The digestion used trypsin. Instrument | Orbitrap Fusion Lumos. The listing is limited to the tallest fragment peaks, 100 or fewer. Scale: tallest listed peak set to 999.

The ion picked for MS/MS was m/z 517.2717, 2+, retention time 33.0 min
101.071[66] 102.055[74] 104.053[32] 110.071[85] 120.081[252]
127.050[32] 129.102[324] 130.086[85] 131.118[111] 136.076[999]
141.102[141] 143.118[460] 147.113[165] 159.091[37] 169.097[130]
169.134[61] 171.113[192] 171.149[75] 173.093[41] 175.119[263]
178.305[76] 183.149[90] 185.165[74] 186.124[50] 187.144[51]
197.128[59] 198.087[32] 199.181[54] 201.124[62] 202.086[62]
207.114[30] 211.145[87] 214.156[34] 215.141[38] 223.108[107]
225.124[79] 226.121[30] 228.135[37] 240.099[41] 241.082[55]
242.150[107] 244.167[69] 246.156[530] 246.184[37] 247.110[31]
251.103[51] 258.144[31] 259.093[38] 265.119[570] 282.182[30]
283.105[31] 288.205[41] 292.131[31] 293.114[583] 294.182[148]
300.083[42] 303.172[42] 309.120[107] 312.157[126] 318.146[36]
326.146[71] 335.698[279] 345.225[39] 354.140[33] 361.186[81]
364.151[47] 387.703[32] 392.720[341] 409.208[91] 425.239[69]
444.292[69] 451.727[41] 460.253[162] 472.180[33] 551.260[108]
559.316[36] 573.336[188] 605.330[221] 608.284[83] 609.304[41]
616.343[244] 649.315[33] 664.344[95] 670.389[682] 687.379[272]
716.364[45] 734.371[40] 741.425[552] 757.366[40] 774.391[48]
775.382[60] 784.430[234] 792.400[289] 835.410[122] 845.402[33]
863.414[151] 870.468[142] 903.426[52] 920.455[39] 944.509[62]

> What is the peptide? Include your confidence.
{"YEAPLVN[+0.9840]AR": "confident"}

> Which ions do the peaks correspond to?
102.055 = imm E, 136.076 = imm Y, 175.119 = y1, 246.156 = y2, 265.119 = a2, 282.182 = int APL, 293.114 = b2, 335.698 = y6^2, 361.186 = y3, 364.151 = b3, 425.239 = int PLVN[+0.9840], 460.253 = y4, 573.336 = y5, 670.389 = y6, 741.425 = y7, 870.468 = y8

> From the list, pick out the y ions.
y1, y2, y3, y4, y5, y6, y7 and y8.

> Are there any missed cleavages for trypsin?
No site was missed.

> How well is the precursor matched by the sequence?
The expected m/z is 517.2693, making the error +4.7 ppm.